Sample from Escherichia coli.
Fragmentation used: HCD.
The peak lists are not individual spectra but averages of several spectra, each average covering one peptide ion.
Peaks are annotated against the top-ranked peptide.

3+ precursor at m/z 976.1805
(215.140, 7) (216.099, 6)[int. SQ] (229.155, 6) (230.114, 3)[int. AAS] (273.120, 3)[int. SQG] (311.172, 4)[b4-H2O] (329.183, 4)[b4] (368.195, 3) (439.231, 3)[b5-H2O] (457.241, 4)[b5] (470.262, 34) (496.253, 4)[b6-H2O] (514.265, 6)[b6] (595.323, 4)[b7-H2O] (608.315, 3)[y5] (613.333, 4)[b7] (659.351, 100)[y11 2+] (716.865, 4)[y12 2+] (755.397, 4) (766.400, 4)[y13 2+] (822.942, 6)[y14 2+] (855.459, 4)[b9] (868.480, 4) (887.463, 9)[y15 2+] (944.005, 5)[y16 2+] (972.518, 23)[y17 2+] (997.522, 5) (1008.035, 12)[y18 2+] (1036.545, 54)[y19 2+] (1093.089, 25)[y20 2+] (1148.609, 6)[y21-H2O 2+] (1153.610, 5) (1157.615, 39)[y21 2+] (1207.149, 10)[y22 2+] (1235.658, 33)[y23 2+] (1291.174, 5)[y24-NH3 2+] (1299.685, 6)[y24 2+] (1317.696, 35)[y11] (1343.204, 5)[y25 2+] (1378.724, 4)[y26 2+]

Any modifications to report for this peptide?
No, nothing to report.

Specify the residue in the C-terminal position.
Arginine (R)

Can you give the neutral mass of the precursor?
Evaluating 3 × (m/z − 1.00728) gives 2925.520 Da.

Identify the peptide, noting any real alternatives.
VAASQGVELGAGIEIVDPEVVRENYVGR
Assignment confidence: 99%
Other contenders: none

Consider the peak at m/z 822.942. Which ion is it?
The signal at m/z 822.942 is annotated y14 2+: the last 14 residues (IVDPEVVRENYVGR), charge 2+.

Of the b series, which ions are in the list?
b4, b5, b6, b7 and b9.

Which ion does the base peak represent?
What appears at m/z 659.351 is y11 2+, namely the last 11 residues (PEVVRENYVGR), charge 2+.

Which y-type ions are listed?
y5, y11, y12, y13, y14, y15, y16, y17, y18, y19, y20, y21, y22, y23, y24, y25 and y26.